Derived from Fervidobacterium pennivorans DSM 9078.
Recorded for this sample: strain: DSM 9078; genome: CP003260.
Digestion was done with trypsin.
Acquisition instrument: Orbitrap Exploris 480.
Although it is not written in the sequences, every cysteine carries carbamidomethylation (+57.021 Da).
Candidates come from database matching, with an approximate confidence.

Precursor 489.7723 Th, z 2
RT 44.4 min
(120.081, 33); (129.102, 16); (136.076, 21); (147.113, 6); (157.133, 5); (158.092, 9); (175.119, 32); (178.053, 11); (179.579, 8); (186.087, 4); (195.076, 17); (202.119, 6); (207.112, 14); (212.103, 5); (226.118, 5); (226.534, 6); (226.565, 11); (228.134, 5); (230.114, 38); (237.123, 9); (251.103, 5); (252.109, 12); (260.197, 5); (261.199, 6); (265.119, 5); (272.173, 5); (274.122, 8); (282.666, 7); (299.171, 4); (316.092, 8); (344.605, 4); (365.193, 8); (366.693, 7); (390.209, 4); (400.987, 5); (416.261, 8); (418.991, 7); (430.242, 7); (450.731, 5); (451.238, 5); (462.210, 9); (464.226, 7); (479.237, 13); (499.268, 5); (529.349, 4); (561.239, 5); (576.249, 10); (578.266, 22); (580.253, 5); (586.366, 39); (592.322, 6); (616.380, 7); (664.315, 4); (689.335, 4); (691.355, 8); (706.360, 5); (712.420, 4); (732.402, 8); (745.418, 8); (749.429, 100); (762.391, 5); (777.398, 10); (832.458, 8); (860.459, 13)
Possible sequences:
  TQYGLQLR (almost certain)
Formula: C43H71N13O13 | Calculated mass: 977.5294 Da | Share of listed intensity explained: 41% | Source protein: Small ribosomal subunit protein uS4 (rpsD, H9UD70) | Residues: 51-58
Ion assignments:
(120.081, 33) = none; (129.102, 16) = none; (136.076, 21) = Y immonium; (147.113, 6) = none; (157.133, 5) = none; (158.092, 9) = y1-NH3; (175.119, 32) = y1; (178.053, 11) = none; (179.579, 8) = none; (186.087, 4) = none; (195.076, 17) = none; (202.119, 6) = a2; (207.112, 14) = none; (212.103, 5) = b2-H2O; (226.118, 5) = none; (226.534, 6) = none; (226.565, 11) = none; (228.134, 5) = none; (230.114, 38) = b2; (237.123, 9) = none; (251.103, 5) = none; (252.109, 12) = none; (260.197, 5) = none; (261.199, 6) = none; (265.119, 5) = none; (272.173, 5) = none; (274.122, 8) = none; (282.666, 7) = none; (299.171, 4) = GLQ internal; (316.092, 8) = none; (344.605, 4) = none; (365.193, 8) = none; (366.693, 7) = none; (390.209, 4) = none; (400.987, 5) = none; (416.261, 8) = y3; (418.991, 7) = none; (430.242, 7) = none; (450.731, 5) = none; (451.238, 5) = none; (462.210, 9) = none; (464.226, 7) = none; (479.237, 13) = none; (499.268, 5) = none; (529.349, 4) = y4; (561.239, 5) = none; (576.249, 10) = none; (578.266, 22) = none; (580.253, 5) = none; (586.366, 39) = y5; (592.322, 6) = none; (616.380, 7) = none; (664.315, 4) = none; (689.335, 4) = none; (691.355, 8) = none; (706.360, 5) = none; (712.420, 4) = none; (732.402, 8) = y6-NH3; (745.418, 8) = none; (749.429, 100) = y6; (762.391, 5) = none; (777.398, 10) = none; (832.458, 8) = none; (860.459, 13) = y7-NH3